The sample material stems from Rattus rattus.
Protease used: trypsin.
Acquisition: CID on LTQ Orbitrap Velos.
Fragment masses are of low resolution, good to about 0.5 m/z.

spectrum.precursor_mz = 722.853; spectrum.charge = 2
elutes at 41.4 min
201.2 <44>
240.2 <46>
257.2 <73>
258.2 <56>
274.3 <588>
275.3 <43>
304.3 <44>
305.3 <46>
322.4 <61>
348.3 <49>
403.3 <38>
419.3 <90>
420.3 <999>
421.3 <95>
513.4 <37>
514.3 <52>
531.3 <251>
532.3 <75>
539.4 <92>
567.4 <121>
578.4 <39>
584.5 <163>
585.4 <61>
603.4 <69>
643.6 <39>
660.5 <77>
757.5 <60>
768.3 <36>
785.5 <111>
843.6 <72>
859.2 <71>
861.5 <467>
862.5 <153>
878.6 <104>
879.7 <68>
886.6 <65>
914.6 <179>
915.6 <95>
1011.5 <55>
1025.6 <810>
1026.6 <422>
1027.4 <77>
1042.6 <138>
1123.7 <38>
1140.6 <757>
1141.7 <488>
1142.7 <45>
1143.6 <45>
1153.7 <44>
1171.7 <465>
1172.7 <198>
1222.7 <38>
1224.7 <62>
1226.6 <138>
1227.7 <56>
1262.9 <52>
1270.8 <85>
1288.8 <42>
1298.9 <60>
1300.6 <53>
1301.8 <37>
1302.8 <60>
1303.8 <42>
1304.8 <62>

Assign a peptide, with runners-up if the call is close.
1) [iTRAQ8plex]-DFW[Dioxidation]EQEVR - 90%

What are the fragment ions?
420.3,b1
1025.6,y7
274.3,y2
861.5,y6-NH3
1171.7,b6
1026.6,y7 13C
531.3,y4
1172.7,b6 13C
914.6,b4
862.5,y6-NH3 13C
1042.6,b5
567.4,b2
785.5,b3
878.6,y6
421.3,b1 13C
915.6,b4 13C
539.4,a2
1270.8,b7
660.5,y5
532.3,y4 13C
879.7,y6 13C
886.6,a4
757.5,a3
514.3,y4-NH3
1143.6,a6
1153.7,b6-H2O
403.3,y3

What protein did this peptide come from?
Phosphoenolpyruvate carboxykinase [GTP], mitochondrial (Pck2, F1LQJ7, Rattus norvegicus), residues 628 to 635 (not unique: other genes encoding it, 1).

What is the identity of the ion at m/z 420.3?
At m/z 420.3: b1, corresponding to the first residue (D), charge 1+.

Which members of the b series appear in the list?
b1, b2, b3, b4, b5, b6 and b7.